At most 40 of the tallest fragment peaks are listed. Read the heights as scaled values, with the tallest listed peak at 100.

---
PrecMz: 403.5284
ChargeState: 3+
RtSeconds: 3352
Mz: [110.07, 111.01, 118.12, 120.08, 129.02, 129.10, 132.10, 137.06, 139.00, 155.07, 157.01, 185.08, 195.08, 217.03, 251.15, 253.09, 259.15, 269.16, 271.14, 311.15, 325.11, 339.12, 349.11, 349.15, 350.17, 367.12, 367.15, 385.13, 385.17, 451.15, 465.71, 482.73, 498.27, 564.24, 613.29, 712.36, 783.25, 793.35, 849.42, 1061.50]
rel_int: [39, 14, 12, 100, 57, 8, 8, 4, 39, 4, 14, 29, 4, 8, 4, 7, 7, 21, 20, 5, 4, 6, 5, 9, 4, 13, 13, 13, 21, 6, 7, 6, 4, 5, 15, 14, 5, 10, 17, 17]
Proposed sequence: FPDHVDTQHL, probability 0.99
PTMs: none
Precursor mass error: +1.0 ppm
Explained intensity: 43%
Cleavages seen: 8 of 9
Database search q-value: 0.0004
Taxon: Homo sapiens
Neutral mass: 1207.563 Da
Residues whose order the peaks leave open: T7-Q8
Fragment annotation:
ion	m/z
imm(H)	110.07
imm(F)	120.08
y1	132.10
y2-H2O	251.15
int(DH)	253.09
y2	269.16
y8^2	482.73
y4	498.27
int(PDHVD)	564.24
y5	613.29
y6	712.36
y7	849.42
y9	1061.50

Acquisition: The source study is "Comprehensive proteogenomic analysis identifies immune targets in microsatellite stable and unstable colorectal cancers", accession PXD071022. Sample organism: Homo sapiens. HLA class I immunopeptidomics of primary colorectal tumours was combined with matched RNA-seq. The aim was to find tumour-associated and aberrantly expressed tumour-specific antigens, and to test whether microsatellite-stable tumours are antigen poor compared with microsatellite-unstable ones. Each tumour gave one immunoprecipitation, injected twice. Proteolytic digestion was not part of the sample preparation. Measured on Orbitrap Ascend.